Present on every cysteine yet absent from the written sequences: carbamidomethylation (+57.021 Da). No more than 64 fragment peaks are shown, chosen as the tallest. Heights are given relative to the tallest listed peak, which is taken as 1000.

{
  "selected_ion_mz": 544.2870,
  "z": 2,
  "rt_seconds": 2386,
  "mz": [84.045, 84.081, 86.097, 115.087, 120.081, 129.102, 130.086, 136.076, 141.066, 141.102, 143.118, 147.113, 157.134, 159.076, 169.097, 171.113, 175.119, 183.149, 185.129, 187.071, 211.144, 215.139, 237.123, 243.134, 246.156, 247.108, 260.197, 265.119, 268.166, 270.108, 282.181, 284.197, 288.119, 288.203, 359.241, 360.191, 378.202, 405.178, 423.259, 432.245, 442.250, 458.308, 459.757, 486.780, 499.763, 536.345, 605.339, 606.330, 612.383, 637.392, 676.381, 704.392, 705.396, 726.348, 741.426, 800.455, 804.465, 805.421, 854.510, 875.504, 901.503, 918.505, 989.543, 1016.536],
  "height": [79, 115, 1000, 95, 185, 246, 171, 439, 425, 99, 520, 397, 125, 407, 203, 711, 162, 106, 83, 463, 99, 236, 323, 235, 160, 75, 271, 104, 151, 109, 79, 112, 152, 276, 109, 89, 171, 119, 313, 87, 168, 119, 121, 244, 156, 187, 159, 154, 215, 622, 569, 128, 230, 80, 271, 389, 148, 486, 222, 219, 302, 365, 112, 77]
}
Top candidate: ADTYTLYLK
How sure: confident
Modified residues: none | Formula: C51H78N10O16 | Calculated mass: 1086.5597 Da | Share of listed intensity explained: 42% | Backbone bonds with an ion: 8 of 8 | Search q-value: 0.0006 | Species: Cupriavidus necator | Specificity: one end was not made by the enzyme
Peak identities:
147.113 → y1
260.197 → y2
423.259 → y3
536.345 → y4
637.392 → y5
800.455 → y6
901.503 → y7
1016.536 → y8
187.071 → b2
288.119 → b3
129.102 → y1-18
130.086 → y1-17
442.250 → y7-18^2+
499.763 → y8-18^2+
270.108 → b3-18
159.076 → a2
360.191 → internal-YTL-18
378.202 → internal-YTL
84.081 → Imm-K-17
86.097 → Imm-L/I
136.076 → Imm-Y

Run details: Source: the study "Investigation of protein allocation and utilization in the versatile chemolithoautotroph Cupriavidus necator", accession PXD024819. The sample was obtained from Cupriavidus necator H16. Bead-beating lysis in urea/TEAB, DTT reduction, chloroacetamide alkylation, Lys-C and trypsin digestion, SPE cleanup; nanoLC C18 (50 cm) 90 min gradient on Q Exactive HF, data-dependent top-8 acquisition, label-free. Sample details: strain: H16 (DSM 428); genome: GCA_000009285.2; material: whole cells; setting: chemostat steady state; medium: minimal medium, ammonium limitation (fructose carbon source); dilution rate: 0.20 per hour. Enzyme: trypsin. Mass spectrometer Q Exactive HF, fragmentation HCD.